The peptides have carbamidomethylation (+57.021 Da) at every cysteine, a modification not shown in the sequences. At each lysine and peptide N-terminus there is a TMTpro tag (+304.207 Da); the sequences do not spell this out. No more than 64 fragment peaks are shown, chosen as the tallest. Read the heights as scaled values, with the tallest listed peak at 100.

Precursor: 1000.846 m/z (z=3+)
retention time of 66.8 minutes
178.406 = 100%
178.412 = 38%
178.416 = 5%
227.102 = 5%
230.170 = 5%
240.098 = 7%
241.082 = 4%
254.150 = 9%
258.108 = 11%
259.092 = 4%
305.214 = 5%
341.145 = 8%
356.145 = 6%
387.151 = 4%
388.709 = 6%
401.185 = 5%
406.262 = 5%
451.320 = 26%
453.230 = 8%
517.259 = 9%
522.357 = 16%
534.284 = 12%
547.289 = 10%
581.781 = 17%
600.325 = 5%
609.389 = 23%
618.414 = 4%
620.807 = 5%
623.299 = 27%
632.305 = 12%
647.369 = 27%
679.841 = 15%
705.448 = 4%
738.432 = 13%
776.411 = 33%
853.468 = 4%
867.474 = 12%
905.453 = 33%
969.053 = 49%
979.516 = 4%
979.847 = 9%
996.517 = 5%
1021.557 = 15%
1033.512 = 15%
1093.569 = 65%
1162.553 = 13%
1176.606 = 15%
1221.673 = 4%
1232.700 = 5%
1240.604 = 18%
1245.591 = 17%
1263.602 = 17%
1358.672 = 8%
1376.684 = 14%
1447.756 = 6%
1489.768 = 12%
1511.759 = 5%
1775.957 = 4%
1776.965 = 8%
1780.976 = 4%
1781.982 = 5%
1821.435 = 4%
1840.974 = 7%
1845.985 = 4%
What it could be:
* NDIEEQETLLGTIM[Oxidation]PEEESAK | confident
Modifications: oxidation on M14; Chemical formula: C115[13C]14H212N26[15N]4O48S; Cleavages seen: 17 of 20; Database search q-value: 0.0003; Protein match: DNA repair protein RAD50 (RAD50, Q92878); Position in protein: 766-786; Organism: Homo sapiens; Observed mass: 2999.516 Da; Stretches of unproven order: N1-D2, G11-I13
Explained peaks:
mz,ion
451.320,y1
522.357,y2
609.389,y3
738.432,y4
867.474,y5
996.517,y6
1093.569,y7
547.289,y7^2+
1240.604,y8
620.807,y8^2+
1511.759,y11
534.284,b2
647.369,b3
776.411,b4
905.453,b5
1033.512,b6
1162.553,b7
1263.602,b8
1376.684,b9
1489.768,b10
1176.606,y8-64
1447.756,y11-64
517.259,b2-17
1245.591,b8-18
1358.672,b9-18
979.516,precursor-64^3+
227.102,int PE
240.098,int EQ-18
241.082,int EE-18
258.108,int EQ
259.092,int EE
356.145,int PEE
387.151,int EEQ
305.214,cleaved tag
979.847,precursor-64^3+ isotope
Another precursor seems to contribute: TM[Oxidation]AGVSLPAPGVPAWAR (2+, m/z 1001.05): y5 600.325, y8 853.468, y10 1021.557, y12 1221.673

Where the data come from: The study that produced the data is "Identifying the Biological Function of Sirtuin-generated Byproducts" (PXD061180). Sample organism: Homo sapiens. Sample conditions: strain: HCT116; material: cell lysate; extract: soluble fraction after 48-58 °C heat gradient; multiplexed treatments: water control, O-acetyl-ADP-ribose, ADP-ribose, nicotinamide, NAD, AMP (1 mM each). Protein cleavage by trypsin. Run on Orbitrap Fusion Lumos, fragmented with HCD.